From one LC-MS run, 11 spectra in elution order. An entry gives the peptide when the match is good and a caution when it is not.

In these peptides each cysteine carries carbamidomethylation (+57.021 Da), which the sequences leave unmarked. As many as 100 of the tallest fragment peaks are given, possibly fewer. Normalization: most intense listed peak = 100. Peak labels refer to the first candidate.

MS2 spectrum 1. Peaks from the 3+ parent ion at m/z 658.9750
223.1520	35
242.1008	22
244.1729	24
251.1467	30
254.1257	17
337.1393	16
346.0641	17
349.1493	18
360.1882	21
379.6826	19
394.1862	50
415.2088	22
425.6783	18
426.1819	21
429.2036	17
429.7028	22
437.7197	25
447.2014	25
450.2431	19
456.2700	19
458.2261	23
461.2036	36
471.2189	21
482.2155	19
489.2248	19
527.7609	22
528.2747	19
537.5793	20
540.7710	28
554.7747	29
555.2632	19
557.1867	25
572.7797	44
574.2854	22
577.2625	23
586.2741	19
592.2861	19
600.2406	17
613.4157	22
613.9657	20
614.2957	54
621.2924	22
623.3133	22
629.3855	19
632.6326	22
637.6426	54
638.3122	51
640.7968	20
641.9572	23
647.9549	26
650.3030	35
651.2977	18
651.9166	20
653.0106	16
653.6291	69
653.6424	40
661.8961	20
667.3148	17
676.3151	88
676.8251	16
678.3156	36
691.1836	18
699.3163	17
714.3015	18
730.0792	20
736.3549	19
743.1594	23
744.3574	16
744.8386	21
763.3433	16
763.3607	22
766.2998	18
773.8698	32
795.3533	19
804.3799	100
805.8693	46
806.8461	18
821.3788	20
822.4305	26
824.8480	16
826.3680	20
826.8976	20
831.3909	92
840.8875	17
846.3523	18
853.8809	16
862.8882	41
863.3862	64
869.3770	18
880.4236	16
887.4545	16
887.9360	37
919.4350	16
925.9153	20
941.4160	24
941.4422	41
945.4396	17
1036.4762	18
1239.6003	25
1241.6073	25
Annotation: y6 at 676.3151; y7 at 804.3799; y8 at 941.4422; y8++ at 471.2189; y9++ at 527.7609; y11 at 1239.6003; y14++ at 805.8693; y14+++ at 537.5793; y15++ at 862.8882; y16++ at 919.4350; b2 at 251.1467; b7++ at 425.6783; b8++ at 461.2036; b10++ at 586.2741; b11++ at 650.3030; y7-NH3++ at 394.1862; y10-NH3++ at 554.7747; y14-CH4SO++ at 773.8698; y15-H2O++ at 853.8809; b10-H2O++ at 577.2625; a2 at 223.1520; p-CH4SO+++ at 637.6426; internal-ALHQ at 450.2431; y15++ M+1 at 863.3862
Sequence: HLNSHM(ox)NALHQGMQANR [very high, 99%]
Intensity explained: 33%
Species: Mus musculus
Measured neutral mass: 1973.903 Da
Stretches of unproven order: S4-M6, G12-R17

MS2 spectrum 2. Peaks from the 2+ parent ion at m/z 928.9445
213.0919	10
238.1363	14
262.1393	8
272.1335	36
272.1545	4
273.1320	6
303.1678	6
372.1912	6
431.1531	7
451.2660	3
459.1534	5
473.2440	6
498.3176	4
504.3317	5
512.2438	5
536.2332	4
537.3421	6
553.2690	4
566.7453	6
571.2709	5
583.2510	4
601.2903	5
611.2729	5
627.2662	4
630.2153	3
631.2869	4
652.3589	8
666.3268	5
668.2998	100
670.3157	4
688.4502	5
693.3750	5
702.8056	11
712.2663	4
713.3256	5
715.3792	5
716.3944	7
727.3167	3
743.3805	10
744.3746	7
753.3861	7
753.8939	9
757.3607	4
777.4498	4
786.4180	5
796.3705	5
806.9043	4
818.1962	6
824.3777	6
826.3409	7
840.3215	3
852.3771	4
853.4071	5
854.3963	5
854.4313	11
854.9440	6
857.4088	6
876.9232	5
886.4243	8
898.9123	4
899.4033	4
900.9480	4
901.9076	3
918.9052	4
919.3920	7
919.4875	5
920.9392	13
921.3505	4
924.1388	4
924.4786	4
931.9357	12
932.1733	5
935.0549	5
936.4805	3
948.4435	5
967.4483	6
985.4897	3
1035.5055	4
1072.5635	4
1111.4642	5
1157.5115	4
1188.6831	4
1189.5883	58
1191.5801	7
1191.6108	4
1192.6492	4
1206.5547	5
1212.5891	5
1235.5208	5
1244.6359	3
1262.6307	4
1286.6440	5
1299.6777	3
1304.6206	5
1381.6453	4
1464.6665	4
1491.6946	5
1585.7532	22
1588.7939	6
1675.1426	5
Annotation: y5 at 666.3268; y10 at 1189.5883; y11 at 1304.6206; y14 at 1585.7532; b2 at 272.1335; b5 at 553.2690; b6 at 668.2998; b8 at 852.3771; b11 at 1191.5801
Sequence: RDPPSDPSPLEAEYQR [high, 90%]
Intensity explained: 33%
Species: Mus musculus
Measured neutral mass: 1855.874 Da
Stretches of unproven order: R1-D2, P3-S5, P7-S8, P9-E11, A12-R16

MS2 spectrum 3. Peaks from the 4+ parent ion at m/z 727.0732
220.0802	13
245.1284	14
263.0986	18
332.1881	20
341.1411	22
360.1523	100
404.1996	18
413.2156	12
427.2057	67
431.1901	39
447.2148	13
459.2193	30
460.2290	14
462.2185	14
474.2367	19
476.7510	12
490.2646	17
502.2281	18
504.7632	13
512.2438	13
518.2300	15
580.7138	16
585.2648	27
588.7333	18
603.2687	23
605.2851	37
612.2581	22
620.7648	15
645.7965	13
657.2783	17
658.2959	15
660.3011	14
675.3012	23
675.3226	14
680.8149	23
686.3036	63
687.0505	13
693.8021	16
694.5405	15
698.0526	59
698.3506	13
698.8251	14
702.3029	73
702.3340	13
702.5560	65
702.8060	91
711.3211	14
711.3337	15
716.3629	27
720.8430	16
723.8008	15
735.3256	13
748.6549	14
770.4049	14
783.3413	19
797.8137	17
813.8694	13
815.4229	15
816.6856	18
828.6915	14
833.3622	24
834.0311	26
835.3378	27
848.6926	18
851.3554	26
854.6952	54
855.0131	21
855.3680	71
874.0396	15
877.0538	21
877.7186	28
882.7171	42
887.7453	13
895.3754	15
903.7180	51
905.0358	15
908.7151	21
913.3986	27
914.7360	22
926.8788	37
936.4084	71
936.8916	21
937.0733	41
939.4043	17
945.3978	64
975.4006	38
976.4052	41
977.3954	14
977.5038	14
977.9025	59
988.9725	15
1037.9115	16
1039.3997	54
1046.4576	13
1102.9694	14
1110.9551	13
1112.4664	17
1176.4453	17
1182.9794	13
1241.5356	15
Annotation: y3 at 332.1881; y5 at 490.2646; y6 at 605.2851; y8 at 835.3378; y10 at 1039.3997; y11 at 1176.4453; y11++ at 588.7333; y14++ at 723.8008; y18++ at 926.8788; y19++ at 977.3954; y21+++ at 735.3256; y25+++ at 854.6952; y26+++ at 903.7180; b4 at 459.2193; b7 at 702.3340; b8 at 815.4229; b9++ at 476.7510; b26+++ at 877.7186; y7-H2O at 702.3029; y10-CH4SO at 975.4006; y19-CH4SO++ at 945.3978; b5-H2O at 512.2438; internal-PFD at 360.1523; internal-PFDA at 431.1901; internal-PFDAA at 502.2281; y10-CH4SO M+1 at 976.4052
Sequence: VPFDAATLHTSTAM(ox)AAQHGM(ox)DDDGTGQK [very high, 99%]
Intensity explained: 33%
Species: Mus musculus
Measured neutral mass: 2904.264 Da
Stretches of unproven order: V1-P2, A5-T7, S11-M14, A15-Q17, G19-M20, G24-T25, Q27-K28

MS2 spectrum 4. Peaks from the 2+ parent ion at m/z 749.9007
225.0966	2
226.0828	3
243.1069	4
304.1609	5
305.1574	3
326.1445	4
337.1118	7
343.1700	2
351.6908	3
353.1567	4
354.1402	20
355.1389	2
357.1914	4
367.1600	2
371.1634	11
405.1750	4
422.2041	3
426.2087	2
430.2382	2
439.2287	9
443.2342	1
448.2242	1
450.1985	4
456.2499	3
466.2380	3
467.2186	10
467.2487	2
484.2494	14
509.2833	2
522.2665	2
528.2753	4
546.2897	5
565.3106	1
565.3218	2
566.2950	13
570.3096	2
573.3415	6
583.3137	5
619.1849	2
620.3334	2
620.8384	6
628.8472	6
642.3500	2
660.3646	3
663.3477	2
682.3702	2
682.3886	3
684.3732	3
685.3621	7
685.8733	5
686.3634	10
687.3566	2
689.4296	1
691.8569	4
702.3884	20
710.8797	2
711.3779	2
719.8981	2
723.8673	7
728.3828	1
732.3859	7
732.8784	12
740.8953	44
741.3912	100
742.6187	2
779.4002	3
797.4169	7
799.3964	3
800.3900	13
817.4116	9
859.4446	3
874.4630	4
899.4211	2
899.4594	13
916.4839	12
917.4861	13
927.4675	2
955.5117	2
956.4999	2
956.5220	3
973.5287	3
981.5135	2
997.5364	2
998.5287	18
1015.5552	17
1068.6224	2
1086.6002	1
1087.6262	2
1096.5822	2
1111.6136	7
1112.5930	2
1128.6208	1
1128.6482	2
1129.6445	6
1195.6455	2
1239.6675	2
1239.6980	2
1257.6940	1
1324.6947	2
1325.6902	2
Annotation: y2 at 304.1609; y4 at 573.3415; y5 at 702.3884; y6 at 817.4116; y7 at 916.4839; y8 at 1015.5552; y9 at 1128.6482; y10++ at 628.8472; y11++ at 685.8733; b2 at 243.1069; b3 at 371.1634; b4 at 484.2494; b5 at 583.3137; b6 at 682.3886; b7 at 797.4169; b10 at 1195.6455; b11 at 1324.6947; y3-NH3 at 443.2342; y5-H2O at 684.3732; y5-NH3 at 685.3621; y6-H2O at 799.3964; y6-NH3 at 800.3900; y7-NH3 at 899.4594; y8-H2O at 997.5364; y8-NH3 at 998.5287; y9-NH3 at 1111.6136; y10-NH3 at 1239.6675; y10-NH3++ at 620.3334; b2-H2O at 225.0966; b2-NH3 at 226.0828; b3-H2O at 353.1567; b3-NH3 at 354.1402; b4-H2O at 466.2380; b4-NH3 at 467.2186; b5-H2O at 565.3106; b5-NH3 at 566.2950; b7-H2O at 779.4002; a3 at 343.1700; p-H2O++ at 740.8953; p-NH3++ at 741.3912; internal-EIRE at 528.2753; y7 M+1 at 917.4861; b11 M+1 at 1325.6902
Sequence: QNQIVVDEIRER [very high, 99%]
Intensity explained: 71%
Species: Mus musculus
Measured neutral mass: 1497.787 Da
Stretches of unproven order: I9-R10

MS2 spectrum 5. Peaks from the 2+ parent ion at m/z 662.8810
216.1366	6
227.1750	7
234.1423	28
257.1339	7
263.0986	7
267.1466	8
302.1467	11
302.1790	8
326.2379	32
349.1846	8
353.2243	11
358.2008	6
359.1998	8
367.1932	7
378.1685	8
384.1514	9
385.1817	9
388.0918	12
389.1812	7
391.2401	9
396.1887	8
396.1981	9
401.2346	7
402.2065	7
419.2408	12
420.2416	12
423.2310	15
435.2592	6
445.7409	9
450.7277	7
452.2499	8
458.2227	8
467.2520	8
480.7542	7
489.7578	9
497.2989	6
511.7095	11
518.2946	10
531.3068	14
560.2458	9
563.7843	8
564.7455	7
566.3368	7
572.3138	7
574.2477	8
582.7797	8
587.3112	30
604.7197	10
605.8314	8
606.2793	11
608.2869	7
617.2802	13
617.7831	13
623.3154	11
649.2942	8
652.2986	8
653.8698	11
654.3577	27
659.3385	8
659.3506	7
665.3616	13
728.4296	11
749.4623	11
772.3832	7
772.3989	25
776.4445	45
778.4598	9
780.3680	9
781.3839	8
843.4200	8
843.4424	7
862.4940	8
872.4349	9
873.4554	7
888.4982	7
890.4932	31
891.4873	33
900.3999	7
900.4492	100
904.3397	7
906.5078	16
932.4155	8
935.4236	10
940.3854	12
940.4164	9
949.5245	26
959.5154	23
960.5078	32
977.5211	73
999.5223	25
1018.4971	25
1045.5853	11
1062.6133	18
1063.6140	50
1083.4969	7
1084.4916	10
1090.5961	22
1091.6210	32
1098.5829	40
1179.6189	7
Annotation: y5 at 587.3112; y7 at 772.3989; y8 at 843.4424; y9 at 900.4492; y9++ at 450.7277; y10 at 999.5223; y11 at 1098.5829; b2 at 227.1750; b3 at 326.2379; y6-H2O++ at 349.1846; p-H2O++ at 653.8698; p-NH3++ at 654.3577
Sequence: LIVVGAGQPSEVR [very high, 99%]
Intensity explained: 22%
Species: Mus musculus
Measured neutral mass: 1323.747 Da
Stretches of unproven order: G7-Q8, P9-R13
Looks chimeric with: YVRPFLNSISK [z=2] - y2 at 234.1423; b3 at 419.2408; b6 at 776.4445; b8 at 977.5211; b9 at 1090.5961

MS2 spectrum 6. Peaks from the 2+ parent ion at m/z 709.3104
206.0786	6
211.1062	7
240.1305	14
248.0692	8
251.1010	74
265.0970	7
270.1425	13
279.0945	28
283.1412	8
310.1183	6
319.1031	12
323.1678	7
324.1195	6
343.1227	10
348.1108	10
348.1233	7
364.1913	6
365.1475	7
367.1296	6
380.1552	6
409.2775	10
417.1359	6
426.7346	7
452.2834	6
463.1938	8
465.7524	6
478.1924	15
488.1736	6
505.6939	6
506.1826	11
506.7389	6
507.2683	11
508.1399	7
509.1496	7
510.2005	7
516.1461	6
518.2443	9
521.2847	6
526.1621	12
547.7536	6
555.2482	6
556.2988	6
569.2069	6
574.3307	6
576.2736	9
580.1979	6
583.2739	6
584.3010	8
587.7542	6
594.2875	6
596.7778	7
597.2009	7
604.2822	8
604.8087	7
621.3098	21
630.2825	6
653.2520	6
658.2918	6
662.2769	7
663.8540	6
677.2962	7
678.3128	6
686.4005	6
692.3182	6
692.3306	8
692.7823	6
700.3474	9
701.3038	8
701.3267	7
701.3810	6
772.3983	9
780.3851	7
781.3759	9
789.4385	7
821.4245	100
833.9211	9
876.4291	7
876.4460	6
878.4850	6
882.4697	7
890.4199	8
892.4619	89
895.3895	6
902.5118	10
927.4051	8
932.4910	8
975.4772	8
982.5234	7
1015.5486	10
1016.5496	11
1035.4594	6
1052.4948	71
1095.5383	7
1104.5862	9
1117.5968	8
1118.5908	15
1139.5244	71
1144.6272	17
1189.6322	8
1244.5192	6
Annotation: y4 at 507.2683; y5 at 621.3098; y7 at 821.4245; y8 at 892.4619; y9 at 1052.4948; y10 at 1139.5244; b2 at 279.0945; b4 at 526.1621; b5 at 597.2009; y5-NH3 at 604.2822; y9-NH3 at 1035.4594; b3-H2O at 348.1233; a2 at 251.1010; internal-SC at 248.0692; internal-SNNF at 463.1938
Sequence: DYSCALSNNFAR [very high, 99%]
Intensity explained: 45%
Species: Mus musculus
Measured neutral mass: 1416.606 Da
Stretches of unproven order: D1-Y2, L6-S7, N9-R12

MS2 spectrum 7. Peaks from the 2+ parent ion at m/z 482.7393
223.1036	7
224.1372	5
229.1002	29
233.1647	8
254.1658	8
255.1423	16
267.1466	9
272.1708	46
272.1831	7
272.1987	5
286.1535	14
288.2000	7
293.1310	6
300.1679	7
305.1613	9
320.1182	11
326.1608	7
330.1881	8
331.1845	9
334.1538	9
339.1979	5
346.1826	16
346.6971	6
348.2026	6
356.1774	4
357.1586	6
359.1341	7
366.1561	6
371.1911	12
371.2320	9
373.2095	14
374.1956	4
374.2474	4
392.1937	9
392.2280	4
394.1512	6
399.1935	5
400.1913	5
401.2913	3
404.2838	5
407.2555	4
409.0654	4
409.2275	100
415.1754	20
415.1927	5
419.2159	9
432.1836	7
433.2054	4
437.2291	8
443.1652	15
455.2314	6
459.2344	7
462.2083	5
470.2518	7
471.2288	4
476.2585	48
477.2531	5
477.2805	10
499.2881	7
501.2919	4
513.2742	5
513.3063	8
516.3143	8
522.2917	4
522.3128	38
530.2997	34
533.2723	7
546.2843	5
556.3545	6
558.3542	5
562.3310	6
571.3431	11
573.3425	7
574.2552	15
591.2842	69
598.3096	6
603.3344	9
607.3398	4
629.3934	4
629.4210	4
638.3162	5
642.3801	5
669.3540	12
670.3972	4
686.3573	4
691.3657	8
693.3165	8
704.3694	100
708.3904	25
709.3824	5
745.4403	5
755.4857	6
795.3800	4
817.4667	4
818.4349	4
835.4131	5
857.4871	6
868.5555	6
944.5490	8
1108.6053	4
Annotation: y2 at 272.1708; y3 at 419.2159; y5 at 669.3540; b4 at 409.2275; b5 at 546.2843; b6 at 693.3165; y2-NH3 at 255.1423
Sequence: SHALHM(ox)PR [moderate, 80%]
Measured neutral mass: 963.464 Da

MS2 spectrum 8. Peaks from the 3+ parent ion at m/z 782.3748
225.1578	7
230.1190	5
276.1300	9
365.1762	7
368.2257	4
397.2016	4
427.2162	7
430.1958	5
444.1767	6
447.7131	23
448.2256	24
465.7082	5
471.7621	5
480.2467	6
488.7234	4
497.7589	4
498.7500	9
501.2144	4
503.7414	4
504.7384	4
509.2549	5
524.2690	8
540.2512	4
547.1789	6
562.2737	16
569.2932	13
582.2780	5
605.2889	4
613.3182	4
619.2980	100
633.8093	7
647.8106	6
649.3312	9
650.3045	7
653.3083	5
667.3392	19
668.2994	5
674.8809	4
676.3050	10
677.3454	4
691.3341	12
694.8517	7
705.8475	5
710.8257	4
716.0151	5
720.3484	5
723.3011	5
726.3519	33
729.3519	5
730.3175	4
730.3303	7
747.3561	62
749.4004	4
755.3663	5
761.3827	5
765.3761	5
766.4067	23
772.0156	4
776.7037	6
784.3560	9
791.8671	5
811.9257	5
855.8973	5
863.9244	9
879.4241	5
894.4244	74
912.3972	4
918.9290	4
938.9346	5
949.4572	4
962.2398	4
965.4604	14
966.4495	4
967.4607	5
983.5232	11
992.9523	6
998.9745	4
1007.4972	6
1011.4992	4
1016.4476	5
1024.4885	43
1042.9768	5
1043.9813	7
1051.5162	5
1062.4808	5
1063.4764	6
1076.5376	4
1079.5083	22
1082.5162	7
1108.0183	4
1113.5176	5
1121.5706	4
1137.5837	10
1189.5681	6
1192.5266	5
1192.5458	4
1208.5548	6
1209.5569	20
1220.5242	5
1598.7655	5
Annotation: y3 at 448.2256; y4 at 562.2737; y5 at 619.2980; y6 at 747.3561; y7 at 894.4244; y7++ at 447.7131; y8 at 965.4604; y9 at 1079.5083; y9++ at 540.2512; y10 at 1208.5548; y16++ at 938.9346; b6 at 667.3392; b7 at 766.4067; b9 at 1024.4885; b10 at 1137.5837; b10++ at 569.2932; b11++ at 633.8093; b13++ at 726.3519; b14 at 1598.7655; b15++ at 863.9244; b17++ at 949.4572; y6-NH3 at 730.3303; y9-NH3 at 1062.4808; y18-H2O++ at 1042.9768; b6-H2O at 649.3312; b6-NH3 at 650.3045; b9-H2O++ at 503.7414; p-NH3+++ at 776.7037; internal-EPTV at 427.2162; internal-EEIE at 501.2144; internal-PEPTV at 524.2690; internal-PEPTVE at 653.3083; y9-NH3 M+1 at 1063.4764
Sequence: NKPEPTVEEIENAFQGNLCR [very high, 99%]
Intensity explained: 61%
Species: Mus musculus
Measured neutral mass: 2344.103 Da
Stretches of unproven order: N1-E4, P5-T6, L18-R20

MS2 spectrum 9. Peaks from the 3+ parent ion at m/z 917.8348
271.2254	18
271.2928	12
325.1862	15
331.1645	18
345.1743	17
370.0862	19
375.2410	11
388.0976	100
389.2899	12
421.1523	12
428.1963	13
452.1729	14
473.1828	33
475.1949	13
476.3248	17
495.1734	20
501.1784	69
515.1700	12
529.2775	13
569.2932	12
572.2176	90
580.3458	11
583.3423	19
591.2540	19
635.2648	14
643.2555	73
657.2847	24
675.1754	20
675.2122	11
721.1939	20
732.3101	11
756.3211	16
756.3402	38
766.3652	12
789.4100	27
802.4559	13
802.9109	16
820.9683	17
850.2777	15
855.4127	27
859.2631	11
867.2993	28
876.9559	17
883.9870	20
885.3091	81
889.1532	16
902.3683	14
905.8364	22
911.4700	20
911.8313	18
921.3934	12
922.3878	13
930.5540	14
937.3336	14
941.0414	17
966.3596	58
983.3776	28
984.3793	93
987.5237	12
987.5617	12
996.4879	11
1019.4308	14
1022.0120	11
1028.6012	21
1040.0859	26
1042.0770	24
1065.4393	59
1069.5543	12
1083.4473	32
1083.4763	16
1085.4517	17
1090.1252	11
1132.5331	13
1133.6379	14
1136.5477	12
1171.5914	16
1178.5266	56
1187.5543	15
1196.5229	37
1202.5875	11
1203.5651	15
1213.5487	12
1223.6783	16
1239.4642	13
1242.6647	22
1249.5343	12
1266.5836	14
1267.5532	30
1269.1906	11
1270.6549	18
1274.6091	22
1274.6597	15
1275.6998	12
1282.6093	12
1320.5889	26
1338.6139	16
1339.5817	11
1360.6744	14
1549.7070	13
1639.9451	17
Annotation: y9 at 930.5540; y21++ at 1040.0859; b3 at 331.1645; b12 at 1171.5914; b13 at 1270.6549; b18++ at 911.4700; b7-H2O at 756.3402; b8-H2O at 855.4127; b16-NH3++ at 802.9109; a13 at 1242.6647; p-H2O+++ at 911.8313
Sequence: SKDDQVTVIGAGVTLHEALAAAESLKK [low, 60%]
Measured neutral mass: 2750.483 Da

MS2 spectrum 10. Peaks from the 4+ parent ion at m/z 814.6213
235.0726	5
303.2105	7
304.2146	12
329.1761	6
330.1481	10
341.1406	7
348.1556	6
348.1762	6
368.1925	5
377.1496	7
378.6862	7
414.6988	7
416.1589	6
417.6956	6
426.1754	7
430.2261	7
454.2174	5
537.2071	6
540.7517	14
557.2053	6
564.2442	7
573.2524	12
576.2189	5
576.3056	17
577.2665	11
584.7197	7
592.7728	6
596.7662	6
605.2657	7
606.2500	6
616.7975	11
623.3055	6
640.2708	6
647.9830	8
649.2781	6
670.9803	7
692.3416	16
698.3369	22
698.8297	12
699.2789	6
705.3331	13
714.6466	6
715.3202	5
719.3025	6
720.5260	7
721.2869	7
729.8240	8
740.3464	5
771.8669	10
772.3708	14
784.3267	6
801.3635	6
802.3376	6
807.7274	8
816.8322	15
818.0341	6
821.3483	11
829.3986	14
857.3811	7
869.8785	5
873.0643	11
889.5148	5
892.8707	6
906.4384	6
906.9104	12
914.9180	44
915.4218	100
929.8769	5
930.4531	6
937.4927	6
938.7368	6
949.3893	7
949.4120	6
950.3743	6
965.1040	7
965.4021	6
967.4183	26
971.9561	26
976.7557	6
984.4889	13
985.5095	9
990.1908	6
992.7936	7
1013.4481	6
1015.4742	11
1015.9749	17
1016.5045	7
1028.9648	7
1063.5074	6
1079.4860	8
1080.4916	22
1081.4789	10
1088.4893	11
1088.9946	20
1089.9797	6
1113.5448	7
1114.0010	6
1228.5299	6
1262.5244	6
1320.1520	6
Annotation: y2 at 303.2105; y5 at 576.3056; y7++ at 414.6988; y9 at 984.4889; y11++ at 616.7975; y12++ at 698.3369; y13++ at 771.8669; y16++ at 914.9180; y17+++ at 647.9830; y19++ at 1088.4893; b3 at 329.1761; b4 at 430.2261; b5 at 577.2665; b7 at 705.3331; b9 at 967.4183; b10 at 1080.4916; y19-H2O++ at 1079.4860; b8-H2O at 802.3376; b9-H2O at 949.4120; b9-NH3 at 950.3743; b10-CH4SO at 1016.5045; internal-IM(ox)S-H2O at 330.1481; internal-IM(ox)S at 348.1556; internal-QTM(ox) at 377.1496; y13++ M+1 at 772.3708; y19++ M+1 at 1088.9946
Sequence: TVQTM(ox)GADFIM(ox)SLGDNFYFTGVHDASDKR [very high, 99%]
Intensity explained: 33%
Measured neutral mass: 3254.456 Da
Stretches of unproven order: T1-Q3, G6-A7, D8-F9, M11-S12, G14-N16, F19-T20, G21-V22, H23-D24, A25-D27, K28-R29

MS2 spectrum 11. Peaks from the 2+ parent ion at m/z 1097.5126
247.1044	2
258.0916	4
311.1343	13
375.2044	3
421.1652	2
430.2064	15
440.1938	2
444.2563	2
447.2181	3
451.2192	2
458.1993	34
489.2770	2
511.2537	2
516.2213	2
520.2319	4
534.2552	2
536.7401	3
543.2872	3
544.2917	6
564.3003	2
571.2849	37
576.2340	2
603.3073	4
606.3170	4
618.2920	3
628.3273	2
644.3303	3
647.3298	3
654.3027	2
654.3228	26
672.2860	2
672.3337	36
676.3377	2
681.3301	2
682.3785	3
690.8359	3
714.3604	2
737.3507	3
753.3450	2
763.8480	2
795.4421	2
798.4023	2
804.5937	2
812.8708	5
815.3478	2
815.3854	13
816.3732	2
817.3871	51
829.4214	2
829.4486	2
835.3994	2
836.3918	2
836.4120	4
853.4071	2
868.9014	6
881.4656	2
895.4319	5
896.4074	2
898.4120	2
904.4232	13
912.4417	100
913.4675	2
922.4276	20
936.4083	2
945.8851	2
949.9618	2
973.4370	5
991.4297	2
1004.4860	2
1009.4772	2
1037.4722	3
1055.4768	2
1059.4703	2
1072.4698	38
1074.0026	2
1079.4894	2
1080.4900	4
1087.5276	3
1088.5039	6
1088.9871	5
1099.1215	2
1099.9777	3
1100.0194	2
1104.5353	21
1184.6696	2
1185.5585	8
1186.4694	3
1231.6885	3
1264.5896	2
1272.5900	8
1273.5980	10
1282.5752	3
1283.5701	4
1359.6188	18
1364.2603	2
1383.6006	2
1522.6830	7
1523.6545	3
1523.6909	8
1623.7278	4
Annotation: y5 at 603.3073; y7 at 815.3854; y8 at 912.4417; y9 at 1072.4698; y10 at 1185.5585; y11 at 1272.5900; y12 at 1359.6188; y13 at 1522.6830; y14 at 1623.7278; y15++ at 868.9014; b4 at 311.1343; b5 at 458.1993; b6 at 571.2849; b7 at 672.3337; b8 at 835.3994; b9 at 922.4276; b12 at 1282.5752; b5-H2O at 440.1938; b7-H2O at 654.3228; b8-H2O at 817.3871; b9-H2O at 904.4232; b11-H2O at 1104.5353; a5 at 430.2064; a6 at 543.2872; p-H2O++ at 1088.5039; p-NH3++ at 1088.9871; internal-CP at 258.0916; internal-YSSL at 451.2192; y11 M+1 at 1273.5980; b12 M+1 at 1283.5701; y13 M+1 at 1523.6909
Sequence: (pyro)-QAGAFLTYSSLCPPDDLAER [very high, 99%]
Intensity explained: 76%
Species: Mus musculus
Measured neutral mass: 2193.011 Da
Stretches of unproven order: Q1-A4, P14-D15, D16-R20

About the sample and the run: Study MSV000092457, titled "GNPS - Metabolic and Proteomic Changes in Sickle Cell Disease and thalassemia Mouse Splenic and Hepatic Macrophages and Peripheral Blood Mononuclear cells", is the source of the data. Organism: Mus musculus. Sample details: material: spleen macrophages; health: beta-thalassemia; genotype: Hbbth3/+ (heterozygous beta1/beta2 globin deletion). Proteins were proteolysed with trypsin. What were the spectra measured on? timsTOF Pro 2.